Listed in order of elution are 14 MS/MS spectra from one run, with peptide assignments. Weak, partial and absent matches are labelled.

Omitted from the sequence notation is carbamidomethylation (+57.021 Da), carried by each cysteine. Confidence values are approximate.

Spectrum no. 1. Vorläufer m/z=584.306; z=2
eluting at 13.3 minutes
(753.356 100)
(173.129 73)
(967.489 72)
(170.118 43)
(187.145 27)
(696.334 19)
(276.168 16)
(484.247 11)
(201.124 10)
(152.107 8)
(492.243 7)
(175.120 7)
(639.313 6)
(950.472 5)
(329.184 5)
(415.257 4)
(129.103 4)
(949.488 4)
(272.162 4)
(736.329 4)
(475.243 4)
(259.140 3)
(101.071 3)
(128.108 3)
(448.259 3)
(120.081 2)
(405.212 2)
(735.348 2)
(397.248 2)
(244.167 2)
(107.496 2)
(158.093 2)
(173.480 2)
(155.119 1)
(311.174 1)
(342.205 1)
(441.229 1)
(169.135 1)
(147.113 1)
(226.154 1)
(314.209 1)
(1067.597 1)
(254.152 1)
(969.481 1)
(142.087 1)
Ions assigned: [(175.12, "y1 +R"), (276.17, "y2 +T"), (405.21, "y3 +E"), (492.24, "y4 +S"), (639.31, "y5 +F"), (696.33, "y6 +G"), (753.36, "y7 +G"), (967.49, "y8 +K[hydroxyisobutyryl]"), (484.25, "y8^2"), (201.12, "b2 +TV"), (415.26, "b3 +K[hydroxyisobutyryl]"), (158.09, "y1-NH3"), (259.14, "y2-NH3"), (735.35, "y7-H2O"), (736.33, "y7-NH3"), (475.24, "y8-H2O^2"), (397.25, "b3-H2O"), (173.13, "a2"), (244.17, "internal K[hydroxyisobutyryl]G-CO"), (272.16, "internal K[hydroxyisobutyryl]G"), (314.21, "internal VK[hydroxyisobutyryl]"), (329.18, "internal K[hydroxyisobutyryl]GG"), (120.08, "imm. F")]
Possible sequences:
* TVK[hydroxyisobutyryl]GGFSETR	strong
Monoisotopic mass: 1166.5932 Da; Bonds covered: 8 of 9; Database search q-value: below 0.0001

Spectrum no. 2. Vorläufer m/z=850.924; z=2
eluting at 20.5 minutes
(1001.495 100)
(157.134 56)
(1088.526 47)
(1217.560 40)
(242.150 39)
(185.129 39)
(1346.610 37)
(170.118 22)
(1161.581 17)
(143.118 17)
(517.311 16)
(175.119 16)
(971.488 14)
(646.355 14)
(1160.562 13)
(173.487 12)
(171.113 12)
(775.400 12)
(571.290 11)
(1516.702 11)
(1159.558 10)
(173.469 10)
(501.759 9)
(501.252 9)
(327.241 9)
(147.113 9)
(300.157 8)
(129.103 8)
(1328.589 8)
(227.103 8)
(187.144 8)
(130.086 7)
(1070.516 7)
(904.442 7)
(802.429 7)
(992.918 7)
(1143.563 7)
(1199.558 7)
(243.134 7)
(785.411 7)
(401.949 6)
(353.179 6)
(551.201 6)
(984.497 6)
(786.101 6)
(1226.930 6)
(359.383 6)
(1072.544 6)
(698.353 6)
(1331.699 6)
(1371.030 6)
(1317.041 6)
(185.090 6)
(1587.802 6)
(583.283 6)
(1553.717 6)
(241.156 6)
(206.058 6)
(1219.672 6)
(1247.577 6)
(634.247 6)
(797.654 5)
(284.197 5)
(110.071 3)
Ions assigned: [(175.12, "y1 +R"), (517.31, "y4 +GK[hydroxyisobutyryl]A"), (646.36, "y5 +E"), (775.40, "y6 +E"), (904.44, "y7 +E"), (1001.50, "y8 +P"), (501.25, "y8^2"), (1088.53, "y9 +S"), (1217.56, "y10 +E"), (1346.61, "y11 +E"), (1516.70, "y13 +GL"), (185.13, "b2 +AL"), (242.15, "b3 +G"), (1070.52, "y9-H2O"), (1199.56, "y10-H2O"), (1328.59, "y11-H2O"), (157.13, "a2"), (143.12, "internal LG-CO"), (171.11, "internal LG"), (227.10, "internal PE"), (243.13, "internal LE"), (284.20, "internal LGL"), (300.16, "internal GLE")]
Possible sequences:
* ALGLEESPEEEGK[hydroxyisobutyryl]AR	strong
Monoisotopic mass: 1699.8265 Da; Bonds covered: 11 of 14; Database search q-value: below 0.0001

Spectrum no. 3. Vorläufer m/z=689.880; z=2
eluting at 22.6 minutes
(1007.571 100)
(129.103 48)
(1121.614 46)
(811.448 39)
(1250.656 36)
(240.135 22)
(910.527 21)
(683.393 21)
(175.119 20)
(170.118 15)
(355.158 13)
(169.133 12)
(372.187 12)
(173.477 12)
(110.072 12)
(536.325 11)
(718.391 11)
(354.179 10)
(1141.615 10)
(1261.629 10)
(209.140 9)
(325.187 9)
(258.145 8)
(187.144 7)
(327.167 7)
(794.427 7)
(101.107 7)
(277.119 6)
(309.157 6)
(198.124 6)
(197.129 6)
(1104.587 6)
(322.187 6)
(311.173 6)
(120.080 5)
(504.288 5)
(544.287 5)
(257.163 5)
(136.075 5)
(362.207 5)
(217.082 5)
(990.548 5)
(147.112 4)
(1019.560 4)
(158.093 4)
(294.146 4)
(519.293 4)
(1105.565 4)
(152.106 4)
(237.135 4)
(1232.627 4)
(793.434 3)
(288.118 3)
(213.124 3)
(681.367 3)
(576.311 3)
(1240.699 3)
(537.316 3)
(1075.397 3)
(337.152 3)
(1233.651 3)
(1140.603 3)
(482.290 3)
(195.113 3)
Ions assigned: [(175.12, "y1 +R"), (322.19, "y2 +F"), (536.33, "y3 +K[hydroxyisobutyryl]"), (683.39, "y4 +F"), (811.45, "y5 +Q"), (910.53, "y6 +V"), (1007.57, "y7 +P"), (504.29, "y7^2"), (1121.61, "y8 +N"), (1250.66, "y9 +E"), (258.15, "b2 +KE"), (372.19, "b3 +N"), (158.09, "y1-NH3"), (519.29, "y3-NH3"), (794.43, "y5-NH3"), (990.55, "y7-NH3"), (1104.59, "y8-NH3"), (240.14, "b2-H2O"), (354.18, "b3-H2O"), (355.16, "b3-NH3"), (101.11, "a1"), (681.37, "p-NH3^2"), (169.13, "internal PV-CO"), (197.13, "internal PV"), (311.17, "internal NPV"), (325.19, "internal PVQ"), (362.21, "internal FK[hydroxyisobutyryl]"), (120.08, "imm. F")]
Possible sequences:
* KENPVQFK[hydroxyisobutyryl]FR	strong
Monoisotopic mass: 1377.7405 Da; Bonds covered: 9 of 9; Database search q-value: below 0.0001

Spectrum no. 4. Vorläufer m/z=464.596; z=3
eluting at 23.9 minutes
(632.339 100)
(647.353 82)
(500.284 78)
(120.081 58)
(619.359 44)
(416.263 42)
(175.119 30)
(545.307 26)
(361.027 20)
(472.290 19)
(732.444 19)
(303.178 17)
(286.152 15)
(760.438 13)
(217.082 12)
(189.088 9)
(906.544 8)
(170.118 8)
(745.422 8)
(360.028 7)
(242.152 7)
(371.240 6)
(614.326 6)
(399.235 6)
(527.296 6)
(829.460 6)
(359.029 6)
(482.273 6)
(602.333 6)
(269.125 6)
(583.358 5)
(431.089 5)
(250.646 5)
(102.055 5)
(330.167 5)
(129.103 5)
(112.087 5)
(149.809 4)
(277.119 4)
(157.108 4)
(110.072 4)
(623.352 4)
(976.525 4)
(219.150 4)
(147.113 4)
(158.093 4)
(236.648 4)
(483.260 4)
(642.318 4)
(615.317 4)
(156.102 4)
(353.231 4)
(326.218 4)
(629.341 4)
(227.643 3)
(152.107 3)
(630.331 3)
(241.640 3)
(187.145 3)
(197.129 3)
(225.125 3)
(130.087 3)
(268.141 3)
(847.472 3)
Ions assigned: [(175.12, "y1 +R"), (303.18, "y2 +Q"), (416.26, "y3 +L"), (545.31, "y4 +E"), (632.34, "y5 +S"), (745.42, "y6 +L"), (371.24, "b2 +RK[hydroxyisobutyryl]"), (500.28, "b3 +E"), (250.65, "b3^2"), (647.35, "b4 +F"), (760.44, "b5 +L"), (847.47, "b6 +S"), (157.11, "y1-H2O"), (158.09, "y1-NH3"), (286.15, "y2-NH3"), (399.24, "y3-NH3"), (527.30, "y4-H2O"), (614.33, "y5-H2O"), (615.32, "y5-NH3"), (353.23, "b2-H2O"), (482.27, "b3-H2O"), (483.26, "b3-NH3"), (241.64, "b3-H2O^2"), (629.34, "b4-H2O"), (630.33, "b4-NH3"), (829.46, "b6-H2O"), (472.29, "a3"), (619.36, "a4"), (732.44, "a5"), (189.09, "internal SE-CO"), (217.08, "internal SE"), (242.15, "internal LQ"), (277.12, "internal EF"), (330.17, "internal LSE"), (102.06, "imm. E"), (112.09, "imm. R-NH3"), (120.08, "imm. F")]
Possible sequences:
* RK[hydroxyisobutyryl]EFLSELQR	strong
Monoisotopic mass: 1390.7569 Da; Bonds covered: 8 of 9; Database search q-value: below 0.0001

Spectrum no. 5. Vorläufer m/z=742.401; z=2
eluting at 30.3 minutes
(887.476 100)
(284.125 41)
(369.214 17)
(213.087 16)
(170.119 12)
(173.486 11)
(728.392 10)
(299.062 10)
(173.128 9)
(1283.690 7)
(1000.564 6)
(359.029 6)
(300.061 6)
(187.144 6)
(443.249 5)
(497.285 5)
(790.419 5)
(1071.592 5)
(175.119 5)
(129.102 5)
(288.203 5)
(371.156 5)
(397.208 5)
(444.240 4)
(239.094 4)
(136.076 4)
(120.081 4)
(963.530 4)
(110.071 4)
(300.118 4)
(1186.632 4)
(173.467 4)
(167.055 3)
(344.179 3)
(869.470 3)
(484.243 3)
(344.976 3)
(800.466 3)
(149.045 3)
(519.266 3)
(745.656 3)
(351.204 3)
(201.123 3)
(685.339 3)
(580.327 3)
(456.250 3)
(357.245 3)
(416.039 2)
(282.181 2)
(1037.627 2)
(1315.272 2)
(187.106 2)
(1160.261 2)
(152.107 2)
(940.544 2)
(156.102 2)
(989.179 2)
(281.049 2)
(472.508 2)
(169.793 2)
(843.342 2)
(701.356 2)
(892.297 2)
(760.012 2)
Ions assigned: [(175.12, "y1 +R"), (519.27, "y4 +WAS"), (790.42, "y6 +GK[hydroxyisobutyryl]"), (887.48, "y7 +P"), (444.24, "y7^2"), (1000.56, "y8 +I"), (1071.59, "y9 +A"), (1186.63, "y10 +D"), (1283.69, "y11 +P"), (201.12, "b2 +LS"), (484.24, "b5 +PDA"), (869.47, "y7-H2O"), (173.13, "a2"), (282.18, "internal AIP"), (284.13, "internal PDA"), (300.12, "internal SPD"), (369.21, "internal PGK[hydroxyisobutyryl]"), (371.16, "internal SPDA"), (397.21, "internal PDAI")]
Possible sequences:
* LSPDAIPGK[hydroxyisobutyryl]WASR	strong
Monoisotopic mass: 1482.7831 Da; Bonds covered: 8 of 12; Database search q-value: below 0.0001

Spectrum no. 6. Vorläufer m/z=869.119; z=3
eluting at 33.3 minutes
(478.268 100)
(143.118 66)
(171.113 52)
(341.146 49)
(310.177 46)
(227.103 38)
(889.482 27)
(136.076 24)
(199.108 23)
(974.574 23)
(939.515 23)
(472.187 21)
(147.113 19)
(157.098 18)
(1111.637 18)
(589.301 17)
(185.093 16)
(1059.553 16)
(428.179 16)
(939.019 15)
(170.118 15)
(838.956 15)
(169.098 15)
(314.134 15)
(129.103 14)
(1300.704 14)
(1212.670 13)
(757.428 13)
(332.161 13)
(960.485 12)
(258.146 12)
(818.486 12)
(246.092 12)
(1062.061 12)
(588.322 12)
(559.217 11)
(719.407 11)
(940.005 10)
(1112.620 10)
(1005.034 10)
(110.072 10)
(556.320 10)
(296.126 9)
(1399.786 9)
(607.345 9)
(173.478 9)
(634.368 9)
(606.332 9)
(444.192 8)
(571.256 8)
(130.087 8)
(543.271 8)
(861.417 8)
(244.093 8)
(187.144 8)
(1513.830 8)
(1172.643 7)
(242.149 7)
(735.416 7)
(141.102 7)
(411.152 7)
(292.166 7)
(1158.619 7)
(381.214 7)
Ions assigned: [(147.11, "y1 +K"), (310.18, "y2 +Y"), (381.21, "y3 +A"), (478.27, "y4 +P"), (606.33, "y5 +Q"), (719.41, "y6 +I"), (818.49, "y7 +V"), (974.57, "y9 +GV"), (1111.64, "y10 +H"), (556.32, "y10^2"), (1212.67, "y11 +T"), (1513.83, "y13 +SK[hydroxyisobutyryl]"), (757.43, "y13^2"), (838.96, "y14^2 +Y"), (889.48, "y15^2 +T"), (939.02, "y16^2 +V"), (171.11, "b2 +AV"), (258.15, "b3 +S"), (129.10, "y1-H2O"), (130.09, "y1-NH3"), (292.17, "y2-H2O"), (589.30, "y5-NH3"), (143.12, "a2"), (141.10, "internal PA-CO"), (157.10, "internal GV"), (169.10, "internal PA"), (185.09, "internal SP"), (199.11, "internal PE-CO"), (227.10, "internal PE"), (242.15, "internal IQ"), (244.09, "internal EN"), (246.09, "internal NM"), (296.13, "internal SPE-H2O"), (314.13, "internal SPE"), (332.16, "internal PAY"), (341.15, "internal PEN"), (428.18, "internal SPEN"), (472.19, "internal PENM"), (571.26, "internal PENMV"), (110.07, "imm. H"), (136.08, "imm. Y"), (939.52, "y16^2 iso1")]
Possible sequences:
* AVSPENMVTYSK[hydroxyisobutyryl]THGVVIQPAYK	strong
Monoisotopic mass: 2604.3258 Da; Bonds covered: 16 of 22; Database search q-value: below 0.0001

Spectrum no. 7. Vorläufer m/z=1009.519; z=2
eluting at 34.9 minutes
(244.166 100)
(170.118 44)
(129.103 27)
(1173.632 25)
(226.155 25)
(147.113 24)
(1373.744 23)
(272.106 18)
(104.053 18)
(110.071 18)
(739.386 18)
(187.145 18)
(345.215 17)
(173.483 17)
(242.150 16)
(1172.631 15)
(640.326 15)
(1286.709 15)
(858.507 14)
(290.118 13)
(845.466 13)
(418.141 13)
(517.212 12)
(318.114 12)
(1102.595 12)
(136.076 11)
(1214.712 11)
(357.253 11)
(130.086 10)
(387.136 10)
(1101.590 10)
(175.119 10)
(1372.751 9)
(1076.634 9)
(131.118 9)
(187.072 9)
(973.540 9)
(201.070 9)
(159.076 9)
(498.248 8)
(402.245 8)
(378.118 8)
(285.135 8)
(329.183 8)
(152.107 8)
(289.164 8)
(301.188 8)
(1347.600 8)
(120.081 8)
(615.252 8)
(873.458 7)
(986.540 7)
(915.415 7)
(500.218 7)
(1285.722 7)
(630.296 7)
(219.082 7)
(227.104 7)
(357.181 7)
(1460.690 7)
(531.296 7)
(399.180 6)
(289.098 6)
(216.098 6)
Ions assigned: [(175.12, "y1 +R"), (289.16, "y2 +N"), (402.25, "y3 +L"), (531.30, "y4 +E"), (858.51, "y6 +K[hydroxyisobutyryl]L"), (973.54, "y7 +D"), (1101.59, "y8 +Q"), (1172.63, "y9 +A"), (1285.72, "y10 +L"), (1372.75, "y11 +S"), (219.08, "b2 +MS"), (290.12, "b3 +A"), (201.07, "b2-H2O"), (272.11, "b3-H2O"), (500.22, "b5-NH3"), (104.05, "imm. M"), (1102.60, "y8 iso1")]
Possible sequences:
* MSALNESLAQDK[hydroxyisobutyryl]LELNR	strong
Monoisotopic mass: 2017.0150 Da; Bonds covered: 12 of 16; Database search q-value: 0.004

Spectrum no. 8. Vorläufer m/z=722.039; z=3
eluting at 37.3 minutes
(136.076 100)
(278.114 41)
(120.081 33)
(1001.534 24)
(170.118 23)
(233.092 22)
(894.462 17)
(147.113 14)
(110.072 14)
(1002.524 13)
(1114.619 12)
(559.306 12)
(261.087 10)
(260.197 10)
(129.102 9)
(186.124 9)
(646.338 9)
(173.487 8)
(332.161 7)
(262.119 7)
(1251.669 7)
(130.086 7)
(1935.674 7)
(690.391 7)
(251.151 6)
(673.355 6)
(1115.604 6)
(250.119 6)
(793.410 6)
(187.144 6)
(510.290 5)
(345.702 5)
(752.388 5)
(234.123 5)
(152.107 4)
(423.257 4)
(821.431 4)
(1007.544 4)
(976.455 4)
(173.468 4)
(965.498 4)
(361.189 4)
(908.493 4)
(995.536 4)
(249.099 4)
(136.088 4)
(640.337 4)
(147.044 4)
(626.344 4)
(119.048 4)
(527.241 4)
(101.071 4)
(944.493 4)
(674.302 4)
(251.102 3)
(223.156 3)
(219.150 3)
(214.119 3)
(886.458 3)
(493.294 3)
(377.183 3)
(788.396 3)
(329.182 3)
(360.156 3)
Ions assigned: [(147.11, "y1 +K"), (260.20, "y2 +L"), (423.26, "y3 +Y"), (510.29, "y4 +S"), (673.36, "y5 +Y"), (1001.53, "y8 +GGK[hydroxyisobutyryl]"), (1114.62, "y9 +I"), (1251.67, "y10 +H"), (626.34, "y10^2"), (894.46, "y14^2"), (278.11, "b2 +YN"), (377.18, "b3 +V"), (129.10, "y1-H2O"), (130.09, "y1-NH3"), (261.09, "b2-NH3"), (360.16, "b3-NH3"), (250.12, "a2"), (186.12, "internal NV-CO"), (214.12, "internal NV"), (223.16, "internal HI-CO"), (233.09, "internal YS-H2O"), (234.12, "internal FN-CO"), (251.10, "internal YS"), (251.15, "internal HI"), (262.12, "internal FN"), (329.18, "internal GGK[hydroxyisobutyryl]"), (361.19, "internal NVF"), (527.24, "internal NFQH"), (101.07, "imm. Q"), (110.07, "imm. H"), (120.08, "imm. F"), (136.08, "imm. Y")]
Possible sequences:
* YNVFNFQHIGGK[hydroxyisobutyryl]YSYLK	strong
Monoisotopic mass: 2163.0789 Da; Bonds covered: 10 of 16; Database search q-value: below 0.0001

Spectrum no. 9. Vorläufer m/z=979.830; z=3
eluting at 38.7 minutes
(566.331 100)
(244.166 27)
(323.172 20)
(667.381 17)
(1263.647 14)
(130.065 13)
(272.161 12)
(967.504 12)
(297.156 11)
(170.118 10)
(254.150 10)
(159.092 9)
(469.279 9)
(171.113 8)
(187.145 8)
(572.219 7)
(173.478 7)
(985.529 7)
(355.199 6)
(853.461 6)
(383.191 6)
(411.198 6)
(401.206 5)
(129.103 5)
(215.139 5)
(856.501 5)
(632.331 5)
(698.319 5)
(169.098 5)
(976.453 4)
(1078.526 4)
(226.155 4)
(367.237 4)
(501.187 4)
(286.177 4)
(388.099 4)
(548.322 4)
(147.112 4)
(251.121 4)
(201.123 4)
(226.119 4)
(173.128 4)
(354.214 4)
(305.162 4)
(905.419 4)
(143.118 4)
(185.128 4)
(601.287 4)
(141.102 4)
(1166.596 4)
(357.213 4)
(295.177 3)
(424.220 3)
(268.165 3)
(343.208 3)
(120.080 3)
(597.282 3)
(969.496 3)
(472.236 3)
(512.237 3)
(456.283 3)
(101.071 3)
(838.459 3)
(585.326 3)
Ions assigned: [(147.11, "y1 +K"), (244.17, "y2 +P"), (469.28, "y4 +PQ"), (566.33, "y5 +P"), (667.38, "y6 +T"), (853.46, "y7 +W"), (967.50, "y8 +N"), (1166.60, "y10 +AQ"), (1263.65, "y11 +P"), (632.33, "y11^2"), (171.11, "b2 +VA"), (272.16, "b3 +T"), (456.28, "b5 +LA"), (585.33, "b6 +E"), (985.53, "b9 +GK[hydroxyisobutyryl]E"), (129.10, "y1-H2O"), (226.16, "y2-H2O"), (354.21, "y3-H2O"), (355.20, "y3-NH3"), (1078.53, "y9-NH3"), (254.15, "b3-H2O"), (367.24, "b4-H2O"), (838.46, "b8-H2O"), (143.12, "a2"), (141.10, "internal PA-CO"), (169.10, "internal PA"), (173.13, "internal SL-CO"), (185.13, "internal LA"), (187.15, "internal TL-CO"), (201.12, "internal SL"), (215.14, "internal TL"), (226.12, "internal PQ"), (268.17, "internal ATL-H2O"), (286.18, "internal ATL"), (297.16, "internal PAQ"), (323.17, "internal PPQ"), (357.21, "internal ATLA"), (383.19, "internal EGK[hydroxyisobutyryl]-H2O"), (401.21, "internal EGK[hydroxyisobutyryl]"), (411.20, "internal PAQN"), (424.22, "internal TPPQ"), (597.28, "internal PAQNW"), (101.07, "imm. Q"), (159.09, "imm. W")]
Possible sequences:
* VATLAEGK[hydroxyisobutyryl]EWSLESSPAQNWTPPQPK	strong
Monoisotopic mass: 2936.4556 Da; Bonds covered: 14 of 25; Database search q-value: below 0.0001

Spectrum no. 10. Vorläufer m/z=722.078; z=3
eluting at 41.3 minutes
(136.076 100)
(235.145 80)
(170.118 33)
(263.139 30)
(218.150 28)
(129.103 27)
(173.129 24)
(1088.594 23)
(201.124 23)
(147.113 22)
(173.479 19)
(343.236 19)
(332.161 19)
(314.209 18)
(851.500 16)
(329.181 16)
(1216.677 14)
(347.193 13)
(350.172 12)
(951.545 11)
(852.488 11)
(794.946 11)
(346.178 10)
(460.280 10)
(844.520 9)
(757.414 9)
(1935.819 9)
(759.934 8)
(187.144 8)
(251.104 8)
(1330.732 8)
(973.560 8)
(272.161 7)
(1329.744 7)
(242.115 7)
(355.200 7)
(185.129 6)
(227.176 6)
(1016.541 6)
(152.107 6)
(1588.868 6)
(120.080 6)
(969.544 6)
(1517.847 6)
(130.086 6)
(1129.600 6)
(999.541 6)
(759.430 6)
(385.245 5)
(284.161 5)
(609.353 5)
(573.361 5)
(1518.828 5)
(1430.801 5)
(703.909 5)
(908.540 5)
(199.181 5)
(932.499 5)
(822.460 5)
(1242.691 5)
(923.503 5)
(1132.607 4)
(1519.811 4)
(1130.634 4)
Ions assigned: [(147.11, "y1 +K"), (218.15, "y2 +A"), (347.19, "y3 +E"), (460.28, "y4 +L"), (573.36, "y5 +L"), (844.52, "y7 +GK[hydroxyisobutyryl]"), (973.56, "y8 +E"), (1088.59, "y9 +D"), (1216.68, "y10 +K"), (1430.80, "y12 +TL"), (1517.85, "y13 +S"), (759.43, "y13^2"), (1588.87, "y14 +A"), (794.95, "y14^2"), (951.55, "y17^2 +SIL"), (263.14, "b2 +VY"), (350.17, "b3 +S"), (129.10, "y1-H2O"), (130.09, "y1-NH3"), (201.12, "y2-NH3"), (329.18, "y3-H2O"), (385.25, "y6-H2O^2"), (332.16, "b3-H2O"), (235.15, "a2"), (185.13, "internal LA"), (199.18, "internal IL-CO"), (227.18, "internal IL"), (251.10, "internal YS"), (272.16, "internal GK[hydroxyisobutyryl]"), (314.21, "internal SIL"), (343.24, "internal TLK"), (136.08, "imm. Y"), (759.93, "y13^2 iso1")]
Possible sequences:
* VYSILASTLKDEGK[hydroxyisobutyryl]LLEAK	strong
Monoisotopic mass: 2163.2039 Da; Bonds covered: 14 of 18; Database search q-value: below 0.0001

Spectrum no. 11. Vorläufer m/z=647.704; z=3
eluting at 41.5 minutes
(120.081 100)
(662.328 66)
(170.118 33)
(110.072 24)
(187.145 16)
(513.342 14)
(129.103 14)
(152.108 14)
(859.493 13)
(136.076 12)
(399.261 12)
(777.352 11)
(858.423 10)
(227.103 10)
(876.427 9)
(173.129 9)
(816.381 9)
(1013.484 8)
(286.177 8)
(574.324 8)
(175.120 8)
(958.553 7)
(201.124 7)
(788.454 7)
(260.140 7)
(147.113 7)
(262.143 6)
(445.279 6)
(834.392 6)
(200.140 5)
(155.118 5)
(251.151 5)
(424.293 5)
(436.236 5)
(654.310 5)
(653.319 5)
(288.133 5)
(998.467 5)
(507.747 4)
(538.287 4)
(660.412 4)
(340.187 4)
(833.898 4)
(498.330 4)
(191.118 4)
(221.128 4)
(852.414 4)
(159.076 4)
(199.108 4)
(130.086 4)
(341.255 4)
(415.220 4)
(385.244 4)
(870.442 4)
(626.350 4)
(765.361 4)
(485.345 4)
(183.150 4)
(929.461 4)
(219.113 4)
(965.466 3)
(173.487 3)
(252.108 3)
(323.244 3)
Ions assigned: [(147.11, "y1 +K"), (445.28, "y4 +AQV"), (574.32, "y5 +E"), (788.45, "y6 +K[hydroxyisobutyryl]"), (859.49, "y7 +A"), (958.55, "y8 +V"), (129.10, "y1-H2O"), (130.09, "y1-NH3"), (626.35, "b6-H2O")]
Possible sequences:
* STLQTLPEIVAK[hydroxyisobutyryl]EAQVK	weak

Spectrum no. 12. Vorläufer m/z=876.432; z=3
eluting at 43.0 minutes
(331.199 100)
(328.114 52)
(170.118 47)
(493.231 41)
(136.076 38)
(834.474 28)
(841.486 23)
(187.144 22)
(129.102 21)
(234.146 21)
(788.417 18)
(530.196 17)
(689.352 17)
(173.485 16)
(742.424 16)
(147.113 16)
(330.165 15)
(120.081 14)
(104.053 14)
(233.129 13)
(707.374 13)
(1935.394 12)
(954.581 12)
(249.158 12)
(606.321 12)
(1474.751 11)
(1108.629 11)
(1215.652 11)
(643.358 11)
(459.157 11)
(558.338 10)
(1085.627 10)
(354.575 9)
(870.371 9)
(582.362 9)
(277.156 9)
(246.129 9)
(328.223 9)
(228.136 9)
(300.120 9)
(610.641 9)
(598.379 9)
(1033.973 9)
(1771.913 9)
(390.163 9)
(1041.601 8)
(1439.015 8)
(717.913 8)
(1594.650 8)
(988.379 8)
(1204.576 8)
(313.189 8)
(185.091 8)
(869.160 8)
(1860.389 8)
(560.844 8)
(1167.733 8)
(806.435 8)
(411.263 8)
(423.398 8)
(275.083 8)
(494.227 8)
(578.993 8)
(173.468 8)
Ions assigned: [(147.11, "y1 +K"), (234.15, "y2 +S"), (331.20, "y3 +P"), (834.47, "y7"), (493.23, "b3 +YDK[hydroxyisobutyryl]"), (606.32, "b4 +L"), (707.37, "b5 +T"), (806.44, "b6 +V"), (129.10, "y1-H2O"), (313.19, "y3-H2O"), (689.35, "b5-H2O"), (788.42, "b6-H2O"), (328.11, "internal PDD"), (411.26, "internal LTVP"), (459.16, "internal PDDM"), (530.20, "internal PDDMA"), (104.05, "imm. M"), (136.08, "imm. Y")]
Possible sequences:
* YDK[hydroxyisobutyryl]LTVPDDMAANCIYLNIPSK	weak

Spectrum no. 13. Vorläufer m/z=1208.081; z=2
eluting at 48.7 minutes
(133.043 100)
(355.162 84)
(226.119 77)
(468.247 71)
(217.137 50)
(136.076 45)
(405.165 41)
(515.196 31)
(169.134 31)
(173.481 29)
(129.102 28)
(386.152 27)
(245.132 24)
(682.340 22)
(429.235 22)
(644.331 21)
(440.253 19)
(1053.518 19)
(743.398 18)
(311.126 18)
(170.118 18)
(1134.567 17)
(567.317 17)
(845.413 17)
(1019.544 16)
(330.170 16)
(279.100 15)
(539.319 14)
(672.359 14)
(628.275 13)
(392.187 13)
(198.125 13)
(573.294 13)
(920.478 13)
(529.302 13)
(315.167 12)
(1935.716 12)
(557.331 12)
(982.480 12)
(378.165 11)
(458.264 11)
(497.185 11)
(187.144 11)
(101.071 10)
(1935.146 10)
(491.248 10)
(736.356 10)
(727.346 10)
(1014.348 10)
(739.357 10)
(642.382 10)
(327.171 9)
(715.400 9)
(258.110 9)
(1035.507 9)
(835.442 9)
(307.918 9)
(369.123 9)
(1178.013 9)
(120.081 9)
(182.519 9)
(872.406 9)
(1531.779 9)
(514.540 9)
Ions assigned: [(311.13, "y2 +YE"), (739.36, "y5 +K[hydroxyisobutyryl]DV"), (982.48, "y7 +DK"), (1053.52, "y8 +A"), (245.13, "b2 +LM"), (405.17, "b3 +C"), (872.41, "b7"), (1134.57, "b18^2"), (392.19, "y3-H2O"), (1035.51, "y8-H2O"), (217.14, "a2"), (315.17, "internal ADK"), (355.16, "internal PQE"), (386.15, "internal CPQ"), (429.24, "internal K[hydroxyisobutyryl]DV"), (458.26, "internal DKK[hydroxyisobutyryl]"), (468.25, "internal PQEI"), (515.20, "internal CPQE"), (529.30, "internal ADKK[hydroxyisobutyryl]"), (557.33, "internal KK[hydroxyisobutyryl]DV"), (567.32, "internal PQEIV"), (573.29, "internal DKK[hydroxyisobutyryl]D"), (101.07, "imm. Q"), (133.04, "imm. C(cam)"), (136.08, "imm. Y")]
Possible sequences:
* LMCPQEIVDYIADKK[hydroxyisobutyryl]DVYE	very weak

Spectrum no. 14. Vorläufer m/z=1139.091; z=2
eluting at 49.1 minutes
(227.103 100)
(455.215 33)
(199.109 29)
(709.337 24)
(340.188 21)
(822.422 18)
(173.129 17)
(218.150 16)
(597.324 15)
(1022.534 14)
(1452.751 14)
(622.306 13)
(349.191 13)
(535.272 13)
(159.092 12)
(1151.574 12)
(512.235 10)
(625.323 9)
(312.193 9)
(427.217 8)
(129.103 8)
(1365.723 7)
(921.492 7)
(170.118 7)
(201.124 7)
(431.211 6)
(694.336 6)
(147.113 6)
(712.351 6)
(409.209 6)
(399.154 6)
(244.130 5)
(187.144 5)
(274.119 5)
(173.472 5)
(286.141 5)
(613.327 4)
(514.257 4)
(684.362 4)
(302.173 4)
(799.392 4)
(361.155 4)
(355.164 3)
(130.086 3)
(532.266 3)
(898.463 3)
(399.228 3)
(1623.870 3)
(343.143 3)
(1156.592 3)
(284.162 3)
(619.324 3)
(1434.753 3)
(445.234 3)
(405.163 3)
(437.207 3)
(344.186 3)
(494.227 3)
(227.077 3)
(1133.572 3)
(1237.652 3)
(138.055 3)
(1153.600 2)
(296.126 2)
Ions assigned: [(147.11, "y1 +K"), (218.15, "y2 +A"), (349.19, "y3 +M"), (535.27, "y4 +W"), (622.31, "y5 +S"), (709.34, "y6 +S"), (822.42, "y7 +L"), (921.49, "y8 +V"), (1022.53, "y9 +T"), (1151.57, "y10 +E"), (1365.72, "y11 +K[hydroxyisobutyryl]"), (1452.75, "y12 +S"), (201.12, "b2 +SL"), (427.22, "b4 +PE"), (712.35, "b7 +IDG"), (129.10, "y1-H2O"), (130.09, "y1-NH3"), (1133.57, "y10-H2O"), (1434.75, "y12-H2O"), (409.21, "b4-H2O"), (694.34, "b7-H2O"), (1237.65, "b11-H2O"), (619.32, "b11-H2O^2"), (173.13, "a2"), (399.23, "a4"), (684.36, "a7"), (199.11, "internal PE-CO"), (227.10, "internal PE"), (274.12, "internal SW"), (284.16, "internal SK[hydroxyisobutyryl]-H2O"), (286.14, "internal IDG"), (302.17, "internal SK[hydroxyisobutyryl]"), (340.19, "internal LPE"), (343.14, "internal SSW-H2O"), (344.19, "internal K[hydroxyisobutyryl]E"), (361.16, "internal SSW"), (405.16, "internal SWM"), (445.23, "internal K[hydroxyisobutyryl]ET"), (455.22, "internal PEID"), (512.24, "internal PEIDG"), (532.27, "internal SK[hydroxyisobutyryl]ET"), (625.32, "internal PEIDGL"), (159.09, "imm. W")]
Possible sequences:
* SLPEIDGLSK[hydroxyisobutyryl]ETVLSSWMAK	strong
Monoisotopic mass: 2276.1610 Da; Bonds covered: 15 of 19; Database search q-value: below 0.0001

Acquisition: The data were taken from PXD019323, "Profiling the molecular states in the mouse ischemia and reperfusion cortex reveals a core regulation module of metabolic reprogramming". Organism(s): Mus musculus. Cleavage enzyme: trypsin. Instrument used: Q Exactive Plus. Fragmentation used: HCD.